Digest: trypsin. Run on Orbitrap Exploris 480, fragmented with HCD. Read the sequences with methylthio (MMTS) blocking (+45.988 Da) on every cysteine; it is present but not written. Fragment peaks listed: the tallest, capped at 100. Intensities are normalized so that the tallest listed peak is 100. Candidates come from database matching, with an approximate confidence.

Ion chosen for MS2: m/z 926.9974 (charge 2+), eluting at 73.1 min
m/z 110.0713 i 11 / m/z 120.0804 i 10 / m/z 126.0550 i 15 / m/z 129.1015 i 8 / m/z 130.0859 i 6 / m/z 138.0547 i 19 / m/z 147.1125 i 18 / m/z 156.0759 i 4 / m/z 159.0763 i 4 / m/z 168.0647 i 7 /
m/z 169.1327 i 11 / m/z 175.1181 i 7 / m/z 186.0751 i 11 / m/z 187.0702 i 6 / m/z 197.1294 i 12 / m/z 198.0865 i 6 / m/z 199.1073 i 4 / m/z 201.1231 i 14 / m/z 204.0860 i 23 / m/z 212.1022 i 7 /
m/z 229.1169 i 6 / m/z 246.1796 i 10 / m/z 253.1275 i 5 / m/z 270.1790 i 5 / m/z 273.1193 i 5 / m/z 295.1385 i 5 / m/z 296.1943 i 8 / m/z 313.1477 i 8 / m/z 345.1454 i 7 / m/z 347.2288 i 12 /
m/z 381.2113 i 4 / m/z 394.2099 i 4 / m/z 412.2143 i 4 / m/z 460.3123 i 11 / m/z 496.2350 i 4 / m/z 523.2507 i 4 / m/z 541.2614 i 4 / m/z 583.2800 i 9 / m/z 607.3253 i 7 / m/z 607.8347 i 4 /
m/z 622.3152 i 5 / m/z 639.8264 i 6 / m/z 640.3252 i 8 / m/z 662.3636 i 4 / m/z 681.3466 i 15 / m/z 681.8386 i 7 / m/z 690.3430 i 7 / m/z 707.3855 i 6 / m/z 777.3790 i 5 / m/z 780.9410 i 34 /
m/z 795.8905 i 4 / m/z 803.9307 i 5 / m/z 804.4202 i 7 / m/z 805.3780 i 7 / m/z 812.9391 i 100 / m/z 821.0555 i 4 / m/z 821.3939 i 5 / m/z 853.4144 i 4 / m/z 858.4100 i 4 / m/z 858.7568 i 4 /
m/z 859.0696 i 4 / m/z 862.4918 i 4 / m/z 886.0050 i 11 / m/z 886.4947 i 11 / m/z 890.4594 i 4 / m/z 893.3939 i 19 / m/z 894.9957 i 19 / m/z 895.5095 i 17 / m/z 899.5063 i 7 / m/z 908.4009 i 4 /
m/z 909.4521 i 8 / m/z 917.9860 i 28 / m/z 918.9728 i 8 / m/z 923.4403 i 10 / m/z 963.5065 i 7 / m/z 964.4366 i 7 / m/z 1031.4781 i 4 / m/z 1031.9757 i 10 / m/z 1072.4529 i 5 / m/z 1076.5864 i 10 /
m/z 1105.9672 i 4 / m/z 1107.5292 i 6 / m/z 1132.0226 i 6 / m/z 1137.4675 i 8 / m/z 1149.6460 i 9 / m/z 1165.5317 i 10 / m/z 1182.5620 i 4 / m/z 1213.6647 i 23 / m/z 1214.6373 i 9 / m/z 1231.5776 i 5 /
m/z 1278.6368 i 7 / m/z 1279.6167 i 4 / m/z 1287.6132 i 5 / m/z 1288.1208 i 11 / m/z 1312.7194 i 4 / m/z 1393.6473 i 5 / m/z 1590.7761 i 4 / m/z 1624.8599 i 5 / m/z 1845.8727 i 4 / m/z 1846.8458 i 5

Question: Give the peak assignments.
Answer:
Imm-H: 110.07
y(1)-18: 129.10
y(1)-17: 130.09
y(1): 147.11
a(2): 201.12
b(2): 229.12
y(2): 246.18
int. PNT-18: 295.14
int. PNT: 313.15
y(3): 347.23
int. VPNT: 412.21
y(4): 460.31
b(5)-18: 523.25
b(5): 541.26
b(10)^2+: 583.28
y(10)^2+: 607.33
b(6)-18: 622.32
b(11)^2+: 639.83
b(6): 640.33
y(12)^2+: 707.39
b(7): 777.38
b(14)-17^2+: 795.89
y(14)-18^2+: 803.93
b(14)^2+: 804.42
y(14)^2+: 812.94
b(8): 890.46
precursor-64^2+: 895.00
precursor-18^2+: 917.99
y(8): 963.51
y(9): 1076.59
y(10): 1213.66
b(11)-64: 1214.64
b(11): 1278.64
y(11): 1312.72
b(12): 1393.65
b(14)-17: 1590.78
y(14): 1624.86

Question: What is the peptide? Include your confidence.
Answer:
* EVPNTVHLM[+15.9949]QLDITVK 99%

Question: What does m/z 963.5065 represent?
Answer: What appears at m/z 963.5065 is y(8), namely the last 8 residues (MQLDITVK), charge 1+.

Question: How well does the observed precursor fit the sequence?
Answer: Computed m/z 926.9955, giving +2.1 ppm error.

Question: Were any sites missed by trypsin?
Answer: Missed sites: 0.

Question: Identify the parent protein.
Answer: NADH dehydrogenase [ubiquinone] 1 alpha subcomplex subunit 6 (Ndufa6, D4A3V2), residues 44 to 59.